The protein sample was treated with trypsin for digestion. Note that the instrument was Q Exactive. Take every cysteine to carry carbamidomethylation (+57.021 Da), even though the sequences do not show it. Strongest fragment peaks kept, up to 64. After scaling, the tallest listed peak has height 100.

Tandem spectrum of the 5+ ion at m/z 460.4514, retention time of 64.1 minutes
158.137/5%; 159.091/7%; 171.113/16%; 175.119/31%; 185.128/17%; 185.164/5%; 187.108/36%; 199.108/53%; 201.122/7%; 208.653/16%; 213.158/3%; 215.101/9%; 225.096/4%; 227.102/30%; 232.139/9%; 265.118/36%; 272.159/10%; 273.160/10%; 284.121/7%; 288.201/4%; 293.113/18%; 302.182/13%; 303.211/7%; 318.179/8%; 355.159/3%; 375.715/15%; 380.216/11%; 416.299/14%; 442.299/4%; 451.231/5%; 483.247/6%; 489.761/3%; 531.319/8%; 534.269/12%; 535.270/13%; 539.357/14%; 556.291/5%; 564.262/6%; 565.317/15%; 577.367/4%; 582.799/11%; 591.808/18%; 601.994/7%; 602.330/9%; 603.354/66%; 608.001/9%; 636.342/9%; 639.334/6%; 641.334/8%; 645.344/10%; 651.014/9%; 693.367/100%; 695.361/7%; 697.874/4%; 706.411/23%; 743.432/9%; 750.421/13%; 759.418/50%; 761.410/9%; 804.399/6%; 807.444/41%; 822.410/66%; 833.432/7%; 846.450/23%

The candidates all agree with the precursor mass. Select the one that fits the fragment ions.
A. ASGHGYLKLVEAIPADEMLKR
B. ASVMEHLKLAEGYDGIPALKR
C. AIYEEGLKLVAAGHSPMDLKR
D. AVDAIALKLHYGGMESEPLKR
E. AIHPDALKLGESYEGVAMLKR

Select C (AIYEEGLKLVAAGHSPMDLKR).

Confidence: secure
Fragment annotation: 759.418 is y6 | 175.119 is y1 | 846.450 is y7 | 591.808 is y11++ | 185.128 is b2 | 208.653 is y3++ | 416.299 is y3 | 582.799 is y11-H2O++ | 380.216 is y6++ | 645.344 is y5-NH3 | 608.001 is y17+++ | 651.014 is y18+++ | 761.410 is b15-H2O++ | 641.334 is y12++ | 531.319 is y4 | 303.211 is y2 | 483.247 is y8-H2O++ | 556.291 is y10++ | 697.874 is y13++